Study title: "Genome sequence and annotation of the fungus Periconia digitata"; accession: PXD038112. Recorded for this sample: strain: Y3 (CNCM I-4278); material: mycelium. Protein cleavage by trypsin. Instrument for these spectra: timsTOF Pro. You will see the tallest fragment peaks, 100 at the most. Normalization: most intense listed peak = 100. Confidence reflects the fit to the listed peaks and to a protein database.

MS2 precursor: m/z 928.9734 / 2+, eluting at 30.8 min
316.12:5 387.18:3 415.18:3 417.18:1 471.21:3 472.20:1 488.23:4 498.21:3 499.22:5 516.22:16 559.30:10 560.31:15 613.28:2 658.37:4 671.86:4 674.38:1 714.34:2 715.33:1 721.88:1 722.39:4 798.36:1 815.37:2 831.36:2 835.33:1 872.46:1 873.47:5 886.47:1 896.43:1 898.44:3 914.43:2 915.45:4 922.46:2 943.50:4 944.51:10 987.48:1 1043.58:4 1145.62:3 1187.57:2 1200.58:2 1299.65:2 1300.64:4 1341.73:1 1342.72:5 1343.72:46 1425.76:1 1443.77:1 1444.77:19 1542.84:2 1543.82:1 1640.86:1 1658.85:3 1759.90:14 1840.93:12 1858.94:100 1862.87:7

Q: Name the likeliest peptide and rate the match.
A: AEDVTPTTVADVVPESVK
Match confidence: 0.99

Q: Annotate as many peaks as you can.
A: [(559.30, "y5"), (658.37, "y6 +V"), (872.46, "y8 +DV"), (943.50, "y9 +A"), (1341.73, "y13"), (721.88, "y14 2+ +T"), (415.18, "b4"), (516.22, "b5 +T"), (613.28, "b6 +P"), (815.37, "b8 +TT"), (914.43, "b9 +V"), (498.21, "b5-H2O"), (896.43, "b9-H2O"), (387.18, "a4"), (488.23, "a5")]

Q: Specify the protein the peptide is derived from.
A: Phosphatidylinositol transfer protein SFH5 (PDIGIT_LOCUS13756, A0A9W4UQR0), residues 5 to 22.

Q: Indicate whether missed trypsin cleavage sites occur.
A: No site was missed.

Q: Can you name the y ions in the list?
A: y5, y6, y8, y9, y13 and y14.

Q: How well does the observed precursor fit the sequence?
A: The theoretical value, m/z 928.9780, yields a relative error of -5.0 ppm.